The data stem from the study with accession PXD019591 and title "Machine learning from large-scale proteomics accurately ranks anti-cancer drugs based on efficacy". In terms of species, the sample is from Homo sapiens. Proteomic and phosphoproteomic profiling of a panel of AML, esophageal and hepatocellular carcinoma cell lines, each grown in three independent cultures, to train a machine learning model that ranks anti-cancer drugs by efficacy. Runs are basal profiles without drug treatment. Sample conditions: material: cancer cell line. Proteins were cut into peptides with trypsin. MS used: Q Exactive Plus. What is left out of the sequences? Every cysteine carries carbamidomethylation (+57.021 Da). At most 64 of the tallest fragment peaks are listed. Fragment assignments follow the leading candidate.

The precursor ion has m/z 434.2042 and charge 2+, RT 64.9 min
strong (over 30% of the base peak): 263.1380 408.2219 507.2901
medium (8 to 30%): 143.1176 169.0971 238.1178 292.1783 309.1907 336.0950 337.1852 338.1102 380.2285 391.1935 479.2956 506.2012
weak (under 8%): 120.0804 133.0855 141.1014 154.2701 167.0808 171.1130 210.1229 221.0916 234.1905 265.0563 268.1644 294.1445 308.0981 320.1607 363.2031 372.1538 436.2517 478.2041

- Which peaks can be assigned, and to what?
  263.1380,y2 +PF
171.1130,b2 +AV
338.1102,b3 +S[Phospho]
506.2012,b5 +PA
337.1852,b4-H3PO4
408.2219,b5-H3PO4
507.2901,b6-H3PO4
143.1176,a2
478.2041,a5
141.1014,int PA-CO
169.0971,int PA
265.0563,int S[Phospho]P
268.1644,int PAV
336.0950,int S[Phospho]PA
120.0804,imm F

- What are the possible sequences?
  AVS[Phospho]PAVPF
P(correct): 99%

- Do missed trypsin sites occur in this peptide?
  Missed cleavages: none.

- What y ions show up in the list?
  y2.